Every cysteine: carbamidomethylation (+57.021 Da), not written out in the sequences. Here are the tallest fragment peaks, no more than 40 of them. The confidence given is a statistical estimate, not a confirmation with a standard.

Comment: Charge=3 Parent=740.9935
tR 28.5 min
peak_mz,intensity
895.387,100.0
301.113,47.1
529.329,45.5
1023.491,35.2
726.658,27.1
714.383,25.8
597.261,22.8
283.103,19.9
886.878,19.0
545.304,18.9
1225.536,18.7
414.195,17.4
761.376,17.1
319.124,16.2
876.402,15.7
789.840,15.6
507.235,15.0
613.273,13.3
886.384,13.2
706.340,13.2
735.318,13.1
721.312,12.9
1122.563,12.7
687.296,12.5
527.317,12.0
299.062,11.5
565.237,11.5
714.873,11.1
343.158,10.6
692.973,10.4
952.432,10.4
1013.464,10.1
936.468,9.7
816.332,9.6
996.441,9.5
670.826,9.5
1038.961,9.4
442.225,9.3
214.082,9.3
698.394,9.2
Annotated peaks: 214.08 = b2-H2O | 301.11 = b3-H2O | 319.12 = b3 | 414.20 = b4-H2O | 507.24 = y9++ | 545.30 = y5 | 565.24 = int(PNHSE) | 613.27 = y11++ | 692.97 = y19+++ | 721.31 = y13++ | 735.32 = precursor-NH3+++ | 761.38 = y7 | 789.84 = y14++ | 876.40 = y8 | 886.38 = y16-H2O++ | 886.88 = y16-NH3++ | 895.39 = y16++ | 996.44 = b9 | 1013.46 = y9 | 1038.96 = y19++ | 1225.54 = y11
Putative peptide: (+43.01)-TSSLPNHSEPDHDTDAGLER - near certain, 99%
Chemical formula: C89H137N29O38
Matched intensity: 57%
Bonds covered: 10 of 19
Neutral mass: 2219.959 Da
Stretches of unproven order: P5-N6, S8-E9, P10-D11, T14-D15, A16-R20

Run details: The sample under study is from Homo sapiens. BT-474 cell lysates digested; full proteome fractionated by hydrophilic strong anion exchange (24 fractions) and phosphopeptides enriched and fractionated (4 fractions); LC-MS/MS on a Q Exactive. Recorded for this sample: strain: BT-474; material: cultured breast cancer cells; extract: full proteome, hydrophilic strong anion exchange fractionation; fraction: 19. The sample was digested using trypsin. These are HCD spectra.